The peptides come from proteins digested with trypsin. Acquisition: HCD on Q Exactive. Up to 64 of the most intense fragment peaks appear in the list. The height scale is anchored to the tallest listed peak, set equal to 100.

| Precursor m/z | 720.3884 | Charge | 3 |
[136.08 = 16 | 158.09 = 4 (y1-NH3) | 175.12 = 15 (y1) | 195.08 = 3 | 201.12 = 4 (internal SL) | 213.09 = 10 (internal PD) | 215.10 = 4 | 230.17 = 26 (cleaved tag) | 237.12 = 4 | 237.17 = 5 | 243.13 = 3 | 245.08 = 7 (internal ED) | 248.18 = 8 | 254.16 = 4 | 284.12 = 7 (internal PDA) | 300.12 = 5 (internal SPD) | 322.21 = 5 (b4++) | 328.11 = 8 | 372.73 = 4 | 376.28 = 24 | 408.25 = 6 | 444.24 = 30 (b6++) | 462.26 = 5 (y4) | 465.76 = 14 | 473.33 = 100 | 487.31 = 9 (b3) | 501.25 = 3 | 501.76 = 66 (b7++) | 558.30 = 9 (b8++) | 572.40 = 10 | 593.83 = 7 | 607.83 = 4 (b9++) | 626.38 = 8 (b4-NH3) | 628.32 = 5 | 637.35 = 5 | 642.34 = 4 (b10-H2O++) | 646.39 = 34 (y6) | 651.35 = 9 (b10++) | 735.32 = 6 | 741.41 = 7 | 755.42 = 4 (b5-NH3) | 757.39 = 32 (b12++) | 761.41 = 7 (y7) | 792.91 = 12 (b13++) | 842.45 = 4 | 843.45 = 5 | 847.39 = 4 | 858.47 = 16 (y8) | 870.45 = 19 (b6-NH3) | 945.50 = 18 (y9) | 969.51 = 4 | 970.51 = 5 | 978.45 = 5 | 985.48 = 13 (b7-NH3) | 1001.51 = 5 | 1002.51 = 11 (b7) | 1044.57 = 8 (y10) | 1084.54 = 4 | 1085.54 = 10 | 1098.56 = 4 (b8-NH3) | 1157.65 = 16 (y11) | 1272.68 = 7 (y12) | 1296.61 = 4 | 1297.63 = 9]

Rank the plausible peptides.
1) [TMT6plex]-GSLREDDLVSPDALSTVR	0.99

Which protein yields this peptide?
Paladin (PALD1, Q9ULE6), residues 482 to 499.

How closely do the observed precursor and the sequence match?
The error is 0.0 ppm relative to the theoretical m/z of 720.3884.

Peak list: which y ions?
y1, y4, y6, y7, y8, y9, y10, y11 and y12.